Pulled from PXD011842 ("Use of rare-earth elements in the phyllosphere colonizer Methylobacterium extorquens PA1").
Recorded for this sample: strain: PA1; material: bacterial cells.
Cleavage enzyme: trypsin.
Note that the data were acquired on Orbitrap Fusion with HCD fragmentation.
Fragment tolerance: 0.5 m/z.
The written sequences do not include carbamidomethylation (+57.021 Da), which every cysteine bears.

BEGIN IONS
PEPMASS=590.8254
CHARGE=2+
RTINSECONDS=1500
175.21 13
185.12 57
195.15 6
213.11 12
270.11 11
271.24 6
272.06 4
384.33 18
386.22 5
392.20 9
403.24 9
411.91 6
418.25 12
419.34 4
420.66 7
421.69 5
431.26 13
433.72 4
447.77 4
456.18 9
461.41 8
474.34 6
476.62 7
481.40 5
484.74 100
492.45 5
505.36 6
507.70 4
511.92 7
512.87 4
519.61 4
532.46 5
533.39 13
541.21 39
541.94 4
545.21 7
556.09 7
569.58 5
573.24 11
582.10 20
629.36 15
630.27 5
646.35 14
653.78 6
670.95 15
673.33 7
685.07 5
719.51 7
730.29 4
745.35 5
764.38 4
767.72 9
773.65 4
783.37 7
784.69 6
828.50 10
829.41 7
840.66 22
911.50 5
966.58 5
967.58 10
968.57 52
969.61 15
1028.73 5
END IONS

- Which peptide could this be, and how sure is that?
  VIGAGHLDAATR - confident

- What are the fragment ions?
  175.21 y1
185.12 a2
195.15 b2-H2O
213.11 b2
270.11 b3
392.20 y7++
418.25 y4
419.34 y4 M+1
456.18 y9++
484.74 y10++
533.39 y5
541.21 y11++
582.10 parent-H2O++
629.36 y6-NH3
646.35 y6
745.35 b8-H2O
783.37 y7
840.66 y8
911.50 y9
968.57 y10
969.61 y10 M+1

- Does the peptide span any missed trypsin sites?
  No, none.

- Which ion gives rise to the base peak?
  m/z 484.74 is assigned as y10++, that is, the last 10 residues (GAGHLDAATR), charge 2+.

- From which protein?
  Putative fatty acid synthase multidomain protein (RkpA-like wcbR-like) (TK0001_4078, A0A2N9ATX9), residues 2200 to 2211; it is shared, with other genes numbering 1.

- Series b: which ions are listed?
  b2 and b3.